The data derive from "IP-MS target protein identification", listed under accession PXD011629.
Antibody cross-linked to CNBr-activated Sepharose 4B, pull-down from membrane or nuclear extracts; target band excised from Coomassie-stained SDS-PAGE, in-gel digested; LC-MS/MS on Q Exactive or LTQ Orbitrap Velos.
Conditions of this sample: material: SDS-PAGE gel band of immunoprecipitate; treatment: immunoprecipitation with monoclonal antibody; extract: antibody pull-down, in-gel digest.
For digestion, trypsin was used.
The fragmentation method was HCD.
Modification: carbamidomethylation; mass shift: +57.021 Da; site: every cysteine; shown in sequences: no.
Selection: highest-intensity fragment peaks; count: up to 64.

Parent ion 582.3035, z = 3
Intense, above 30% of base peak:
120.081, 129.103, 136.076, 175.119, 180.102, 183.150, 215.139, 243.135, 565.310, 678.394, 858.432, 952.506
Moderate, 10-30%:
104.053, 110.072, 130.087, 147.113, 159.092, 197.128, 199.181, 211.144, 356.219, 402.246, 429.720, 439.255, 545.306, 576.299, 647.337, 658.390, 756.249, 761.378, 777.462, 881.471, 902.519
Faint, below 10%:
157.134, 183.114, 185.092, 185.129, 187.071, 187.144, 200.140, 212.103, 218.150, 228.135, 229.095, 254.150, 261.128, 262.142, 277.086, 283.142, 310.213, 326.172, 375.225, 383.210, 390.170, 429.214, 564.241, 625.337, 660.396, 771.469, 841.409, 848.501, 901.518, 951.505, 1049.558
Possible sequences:
1. LEWLTLMPNASNLDK: almost certain
PTMs: none
Elemental formula: C78H125N19O24S
Theoretical neutral mass: 1743.8866 Da
Mass error: +1.2 ppm
Share of listed intensity explained: 31%
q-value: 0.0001
From protein: Extended synaptotagmin-2 (ESYT2, A0FGR8)
Protein's organism: Homo sapiens
Neutral mass: 1743.889 Da
Order not shown by the fragments: L1-E2, L4-M7, S11-N12
Peak assignments: y1 147.113, y2 262.142, y3 375.225, y5 576.299, y6 647.337, y7 761.378, y8 858.432, y8^2 429.720, b2 243.135, b3 429.214, y1-H2O 129.103, y1-NH3 130.087, y8-NH3 841.409, b5-H2O 625.337, a2 215.139, int(PNA) 283.142, immonium M 104.053, immonium W 159.092